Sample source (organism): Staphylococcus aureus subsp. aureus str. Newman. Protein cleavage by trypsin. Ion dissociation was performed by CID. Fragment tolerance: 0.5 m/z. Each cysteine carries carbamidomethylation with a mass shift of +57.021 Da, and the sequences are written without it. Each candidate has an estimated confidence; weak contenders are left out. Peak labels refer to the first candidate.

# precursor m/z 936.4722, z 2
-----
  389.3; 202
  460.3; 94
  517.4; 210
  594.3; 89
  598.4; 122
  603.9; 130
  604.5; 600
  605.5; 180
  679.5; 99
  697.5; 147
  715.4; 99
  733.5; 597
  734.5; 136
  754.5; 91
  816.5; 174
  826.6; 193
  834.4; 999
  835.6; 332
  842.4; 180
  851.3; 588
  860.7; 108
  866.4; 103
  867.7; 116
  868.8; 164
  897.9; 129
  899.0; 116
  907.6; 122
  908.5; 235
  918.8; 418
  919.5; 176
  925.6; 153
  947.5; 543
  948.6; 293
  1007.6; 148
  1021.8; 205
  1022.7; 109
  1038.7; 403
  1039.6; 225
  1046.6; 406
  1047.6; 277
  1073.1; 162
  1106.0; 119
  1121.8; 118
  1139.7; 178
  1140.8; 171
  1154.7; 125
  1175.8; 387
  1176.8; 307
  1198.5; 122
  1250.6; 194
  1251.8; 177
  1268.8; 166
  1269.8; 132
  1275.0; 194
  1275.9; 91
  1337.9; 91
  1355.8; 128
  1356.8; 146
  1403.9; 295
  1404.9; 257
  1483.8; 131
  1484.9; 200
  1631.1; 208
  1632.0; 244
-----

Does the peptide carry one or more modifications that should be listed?
Yes, the peptide is modified: a heavy SILAC label on R18.

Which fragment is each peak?
389.3 = y3, 460.3 = y4, 517.4 = y5, 598.4 = b6, 604.5 = y6, 605.5 = y6 isotope, 679.5 = b7-H2O, 697.5 = b7, 715.4 = y7-H2O, 733.5 = y7, 734.5 = y7 isotope, 816.5 = y8-H2O, 826.6 = b8, 834.4 = y8, 835.6 = y8 isotope, 851.3 = y16^2, 907.6 = b9-H2O, 925.6 = b9, 947.5 = y9, 948.6 = y9 isotope, 1021.8 = b10-NH3, 1022.7 = b10-NH3 isotope, 1038.7 = b10, 1039.6 = b10 isotope, 1046.6 = y10, 1047.6 = y10 isotope, 1121.8 = b11-H2O, 1139.7 = b11, 1175.8 = y11, 1176.8 = y11 isotope, 1250.6 = b12-H2O, 1251.8 = b12-H2O isotope, 1268.8 = b12, 1269.8 = b12 isotope, 1275.0 = y12, 1275.9 = y12 isotope, 1355.8 = b13, 1403.9 = y13, 1404.9 = y13 isotope, 1483.8 = b15, 1484.9 = y14-H2O, 1631.1 = b16, 1632.0 = b16 isotope

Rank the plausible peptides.
GNPTVEVEVLTESGAFGR(+10.01)
P(correct): 0.99

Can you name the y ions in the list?
y3, y4, y5, y6, y7, y8, y9, y10, y11, y12, y13 and y16.

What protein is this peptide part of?
Enolase (eno, A6QF85), residues 17 to 34.

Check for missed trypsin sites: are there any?
Zero missed sites.